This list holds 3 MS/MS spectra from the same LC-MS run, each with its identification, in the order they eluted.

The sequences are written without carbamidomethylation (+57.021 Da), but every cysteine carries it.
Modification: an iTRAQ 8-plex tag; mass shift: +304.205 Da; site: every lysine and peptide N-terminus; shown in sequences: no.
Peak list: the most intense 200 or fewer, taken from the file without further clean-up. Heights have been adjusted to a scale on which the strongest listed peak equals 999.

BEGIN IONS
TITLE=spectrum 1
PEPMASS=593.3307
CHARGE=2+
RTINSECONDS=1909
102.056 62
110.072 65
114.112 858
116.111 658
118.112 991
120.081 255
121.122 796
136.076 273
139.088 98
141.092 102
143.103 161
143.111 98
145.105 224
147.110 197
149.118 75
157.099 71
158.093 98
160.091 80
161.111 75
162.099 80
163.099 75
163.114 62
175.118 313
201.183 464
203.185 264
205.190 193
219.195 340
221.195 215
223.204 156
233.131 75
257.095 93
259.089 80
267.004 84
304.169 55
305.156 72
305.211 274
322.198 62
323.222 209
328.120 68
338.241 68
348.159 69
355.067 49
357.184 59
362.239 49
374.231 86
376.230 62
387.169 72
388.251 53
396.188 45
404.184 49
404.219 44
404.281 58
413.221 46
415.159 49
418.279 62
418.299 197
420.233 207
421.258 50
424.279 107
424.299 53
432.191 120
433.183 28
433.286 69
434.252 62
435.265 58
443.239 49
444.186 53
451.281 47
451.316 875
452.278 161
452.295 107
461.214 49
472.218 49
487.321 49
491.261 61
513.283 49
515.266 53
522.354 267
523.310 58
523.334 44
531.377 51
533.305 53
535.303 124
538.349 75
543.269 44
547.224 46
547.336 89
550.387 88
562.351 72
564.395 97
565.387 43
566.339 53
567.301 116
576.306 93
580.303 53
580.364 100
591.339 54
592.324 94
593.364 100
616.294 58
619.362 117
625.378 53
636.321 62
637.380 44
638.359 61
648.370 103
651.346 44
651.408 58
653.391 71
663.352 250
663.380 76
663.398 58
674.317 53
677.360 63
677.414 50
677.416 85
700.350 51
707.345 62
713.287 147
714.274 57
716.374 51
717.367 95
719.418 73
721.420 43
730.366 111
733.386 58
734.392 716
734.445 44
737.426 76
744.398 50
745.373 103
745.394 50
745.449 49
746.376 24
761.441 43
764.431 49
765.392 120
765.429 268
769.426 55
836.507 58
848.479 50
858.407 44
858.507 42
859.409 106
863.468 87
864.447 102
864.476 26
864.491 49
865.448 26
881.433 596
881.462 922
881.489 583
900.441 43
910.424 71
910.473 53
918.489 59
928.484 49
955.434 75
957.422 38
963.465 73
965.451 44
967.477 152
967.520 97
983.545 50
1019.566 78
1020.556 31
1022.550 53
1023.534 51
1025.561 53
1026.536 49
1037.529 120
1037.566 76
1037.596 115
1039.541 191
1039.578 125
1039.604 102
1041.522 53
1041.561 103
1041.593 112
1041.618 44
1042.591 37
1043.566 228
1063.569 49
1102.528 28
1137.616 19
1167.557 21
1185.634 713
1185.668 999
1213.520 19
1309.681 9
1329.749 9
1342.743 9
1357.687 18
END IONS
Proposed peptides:
  FAAGNVFR 90%
Matched peaks: 114.112 -> tag reporter | 116.111 -> tag reporter | 118.112 -> tag reporter | 121.122 -> tag reporter | 158.093 -> y1-NH3 | 175.118 -> y1 | 305.156 -> y2-NH3 | 305.211 -> tag ion | 421.258 -> y3 | 424.279 -> a1 | 452.278 -> b1 | 523.310 -> b2 | 535.303 -> y4 | 663.352 -> y6 | 717.367 -> y7-NH3 | 734.392 -> y7 | 737.426 -> a5 | 765.429 -> b5 | 864.491 -> b6 | 1185.668 -> p

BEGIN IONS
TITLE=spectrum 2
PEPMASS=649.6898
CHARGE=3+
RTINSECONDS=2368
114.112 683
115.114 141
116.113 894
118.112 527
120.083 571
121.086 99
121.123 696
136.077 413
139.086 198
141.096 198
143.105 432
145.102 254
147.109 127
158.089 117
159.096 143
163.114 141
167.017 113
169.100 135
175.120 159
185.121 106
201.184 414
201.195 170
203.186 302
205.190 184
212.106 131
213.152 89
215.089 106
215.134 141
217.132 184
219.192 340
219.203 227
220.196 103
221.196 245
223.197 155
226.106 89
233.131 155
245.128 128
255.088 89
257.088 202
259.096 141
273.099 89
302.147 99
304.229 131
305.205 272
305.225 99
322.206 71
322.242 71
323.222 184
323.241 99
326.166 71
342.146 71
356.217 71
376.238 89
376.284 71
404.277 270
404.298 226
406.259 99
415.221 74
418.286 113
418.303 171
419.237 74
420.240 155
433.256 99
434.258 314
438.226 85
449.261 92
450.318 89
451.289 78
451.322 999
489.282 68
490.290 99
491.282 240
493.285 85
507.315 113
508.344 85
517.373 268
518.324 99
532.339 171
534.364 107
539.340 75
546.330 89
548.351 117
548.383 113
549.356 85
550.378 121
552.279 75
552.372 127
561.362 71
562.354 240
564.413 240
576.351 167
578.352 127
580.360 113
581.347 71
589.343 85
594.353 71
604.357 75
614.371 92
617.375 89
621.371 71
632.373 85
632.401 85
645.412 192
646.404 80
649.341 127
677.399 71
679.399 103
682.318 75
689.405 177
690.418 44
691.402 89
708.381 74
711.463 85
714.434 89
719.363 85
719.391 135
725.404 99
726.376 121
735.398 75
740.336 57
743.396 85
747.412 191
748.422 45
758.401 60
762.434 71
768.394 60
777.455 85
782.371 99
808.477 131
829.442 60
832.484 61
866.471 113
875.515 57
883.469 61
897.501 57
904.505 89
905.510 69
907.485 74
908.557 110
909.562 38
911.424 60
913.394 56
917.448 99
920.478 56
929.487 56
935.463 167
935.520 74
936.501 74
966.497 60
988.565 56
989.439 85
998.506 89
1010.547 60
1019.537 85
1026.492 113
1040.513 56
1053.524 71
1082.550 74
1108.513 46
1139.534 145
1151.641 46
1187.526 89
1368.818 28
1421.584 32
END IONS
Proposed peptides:
  EGIDSEFGPFIK 99%
Matched peaks: 114.112 -> tag reporter | 115.114 -> tag reporter | 116.113 -> tag reporter | 118.112 -> tag reporter | 121.123 -> tag reporter | 406.259 -> a1 | 434.258 -> b1 | 451.322 -> y1 | 491.282 -> b2 | 564.413 -> y2 | 604.357 -> b3 | 711.463 -> y3 | 719.391 -> b4 | 917.448 -> b6-H2O | 935.463 -> b6 | 1082.550 -> b7 | 1139.534 -> b8

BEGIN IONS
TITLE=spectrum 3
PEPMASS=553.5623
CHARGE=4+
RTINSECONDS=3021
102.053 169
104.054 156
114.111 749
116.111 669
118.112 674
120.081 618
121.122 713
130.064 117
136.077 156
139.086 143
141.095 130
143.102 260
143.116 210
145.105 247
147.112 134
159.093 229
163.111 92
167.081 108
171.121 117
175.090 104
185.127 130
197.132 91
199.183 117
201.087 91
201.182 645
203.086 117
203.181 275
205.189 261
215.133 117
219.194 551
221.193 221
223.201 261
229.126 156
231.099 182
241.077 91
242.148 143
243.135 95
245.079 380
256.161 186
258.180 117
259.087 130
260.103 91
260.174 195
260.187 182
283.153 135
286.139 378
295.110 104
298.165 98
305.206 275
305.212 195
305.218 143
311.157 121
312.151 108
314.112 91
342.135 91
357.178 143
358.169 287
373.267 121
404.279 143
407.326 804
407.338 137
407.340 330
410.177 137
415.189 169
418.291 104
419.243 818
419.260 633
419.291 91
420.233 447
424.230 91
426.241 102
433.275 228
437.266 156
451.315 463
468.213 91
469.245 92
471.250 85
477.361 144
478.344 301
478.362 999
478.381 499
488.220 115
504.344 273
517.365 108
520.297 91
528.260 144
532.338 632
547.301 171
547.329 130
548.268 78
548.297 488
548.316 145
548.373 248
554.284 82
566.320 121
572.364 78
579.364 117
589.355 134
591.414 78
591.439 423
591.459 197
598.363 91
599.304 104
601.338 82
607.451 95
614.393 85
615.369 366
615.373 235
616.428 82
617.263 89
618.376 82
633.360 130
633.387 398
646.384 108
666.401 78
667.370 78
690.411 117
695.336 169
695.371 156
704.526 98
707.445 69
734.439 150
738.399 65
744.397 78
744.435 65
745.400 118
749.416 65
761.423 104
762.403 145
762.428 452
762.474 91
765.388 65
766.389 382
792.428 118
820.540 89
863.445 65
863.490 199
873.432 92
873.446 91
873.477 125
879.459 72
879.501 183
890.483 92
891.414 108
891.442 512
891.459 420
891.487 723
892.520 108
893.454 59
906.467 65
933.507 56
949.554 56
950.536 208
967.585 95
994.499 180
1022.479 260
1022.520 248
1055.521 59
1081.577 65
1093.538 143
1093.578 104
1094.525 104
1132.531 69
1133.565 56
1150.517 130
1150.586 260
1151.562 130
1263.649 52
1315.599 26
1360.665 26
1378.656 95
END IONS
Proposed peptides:
  DQFALAMYFIQQK 90%
Matched peaks: 104.054 -> M immonium | 114.111 -> tag reporter | 116.111 -> tag reporter | 118.112 -> tag reporter | 121.122 -> tag reporter | 136.077 -> Y immonium | 305.212 -> tag ion | 420.233 -> b1 | 451.315 -> y1 | 520.297 -> a2 | 548.297 -> b2 | 579.364 -> y2 | 667.370 -> a3 | 690.411 -> y3-NH3 | 695.371 -> b3 | 707.445 -> y3 | 766.389 -> b4 | 879.501 -> b5 | 933.507 -> b6-NH3 | 950.536 -> b6 | 967.585 -> y5 | 1081.577 -> b7

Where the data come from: The specimen is from Felis catus. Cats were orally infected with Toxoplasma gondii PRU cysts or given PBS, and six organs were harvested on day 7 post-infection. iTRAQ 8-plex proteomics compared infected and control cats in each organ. The sample: time: 7 days post-infection. Digested with trypsin. These spectra were measured on TripleTOF 5600.